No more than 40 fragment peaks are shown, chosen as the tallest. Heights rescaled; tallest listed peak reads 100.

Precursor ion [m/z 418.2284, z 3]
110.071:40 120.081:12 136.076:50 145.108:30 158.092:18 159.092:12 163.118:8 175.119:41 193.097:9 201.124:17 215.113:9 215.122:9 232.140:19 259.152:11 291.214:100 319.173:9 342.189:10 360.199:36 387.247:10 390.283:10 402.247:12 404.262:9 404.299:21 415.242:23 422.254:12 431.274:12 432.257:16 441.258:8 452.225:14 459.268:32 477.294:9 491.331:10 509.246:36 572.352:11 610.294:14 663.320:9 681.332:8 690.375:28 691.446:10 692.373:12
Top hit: [+144.1021]-NTVIATGGYGR
Assignment confidence: 99%
Monoisotopic mass: 1251.6693 Da | Mass error: -4.8 ppm | Share of listed intensity explained: 50% | Backbone bonds with an ion: 9 of 10 | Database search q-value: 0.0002 | Source protein: Succinate dehydrogenase [ubiquinone] flavoprotein subunit, mitochondrial (Sdha, Q8K2B3) | Species: Mus musculus | Precursor neutral mass: 1251.663 Da
Interpreted peaks: immonium Y at 136.076, tag ion at 145.108, y1-NH3 at 158.092, y1 at 175.119, internal-TV at 201.124, y2-NH3 at 215.113, y2 at 232.140, b1 at 259.152, b2-H2O at 342.189, b2 at 360.199, a3 at 431.274, b3-H2O at 441.258, y4 at 452.225, b3 at 459.268, y5 at 509.246, b4 at 572.352, y6 at 610.294, y7-H2O at 663.320, y7 at 681.332

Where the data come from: The sample derives from Mus musculus. The sample: material: sperm; itraq mix: Cmtm4 knockout and wild type. Protease used: trypsin. Acquisition instrument: Q Exactive.